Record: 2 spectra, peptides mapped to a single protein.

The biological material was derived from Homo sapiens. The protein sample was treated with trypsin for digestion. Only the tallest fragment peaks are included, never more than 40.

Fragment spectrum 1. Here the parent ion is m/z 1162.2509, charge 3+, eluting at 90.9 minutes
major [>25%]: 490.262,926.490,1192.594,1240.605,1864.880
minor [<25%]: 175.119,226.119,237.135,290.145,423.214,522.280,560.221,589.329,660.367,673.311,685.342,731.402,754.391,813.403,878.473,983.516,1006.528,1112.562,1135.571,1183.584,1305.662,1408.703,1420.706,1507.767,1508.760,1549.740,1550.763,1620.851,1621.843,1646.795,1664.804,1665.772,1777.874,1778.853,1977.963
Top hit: VHWVYQLGEAGPAVLSIDEDIGEQFAAVSLDR
How sure: 0.99
Ions assigned: y1 = 175.119, internal AGP = 226.119, b2 = 237.135, y2 = 290.145, b3 = 423.214, y4 = 490.262, b4 = 522.280, y5 = 589.329, y6 = 660.367, b5 = 685.342, y7 = 731.402, b14++ = 754.391, b6 = 813.403, y8 = 878.473, b7 = 926.490, b8 = 983.516, y9 = 1006.528, b9 = 1112.562, y10 = 1135.571, b10 = 1183.584, y11 = 1192.594, b11 = 1240.605, y12 = 1305.662, b13 = 1408.703, y13 = 1420.706, b14 = 1507.767, y14 = 1549.740, b15 = 1620.851, b15 isotope = 1621.843, y16 = 1777.874, y17 = 1864.880, y18 = 1977.963

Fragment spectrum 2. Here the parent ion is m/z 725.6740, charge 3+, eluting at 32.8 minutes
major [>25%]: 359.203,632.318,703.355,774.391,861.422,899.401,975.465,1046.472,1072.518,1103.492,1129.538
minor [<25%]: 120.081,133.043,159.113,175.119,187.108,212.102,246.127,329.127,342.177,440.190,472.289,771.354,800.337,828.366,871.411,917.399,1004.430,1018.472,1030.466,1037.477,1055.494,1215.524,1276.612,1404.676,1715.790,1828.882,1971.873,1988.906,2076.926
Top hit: VSC(cam)ISSHGAFGPNSAAC(cam)LPSR
How sure: 0.99
Ions assigned: immonium F = 120.081, immonium C(cam) = 133.043, a2 = 159.113, y1 = 175.119, b2 = 187.108, internal PN = 212.102, b3-H2O = 329.127, y3-NH3 = 342.177, y3 = 359.203, y4 = 472.289, y5 = 632.318, y6 = 703.355, y7 = 774.391, b8 = 828.366, y8 = 861.422, a9 = 871.411, b9 = 899.401, y9 = 975.465, a10 = 1018.472, b10 = 1046.472, y10-NH3 = 1055.494, y10 = 1072.518, b11 = 1103.492, y11 = 1129.538, y12 = 1276.612, y14 = 1404.676, y17 = 1715.790, y18 = 1828.882, y19-NH3 = 1971.873, y19 = 1988.906

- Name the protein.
  Laminin subunit alpha-5 (LAMA5, O15230).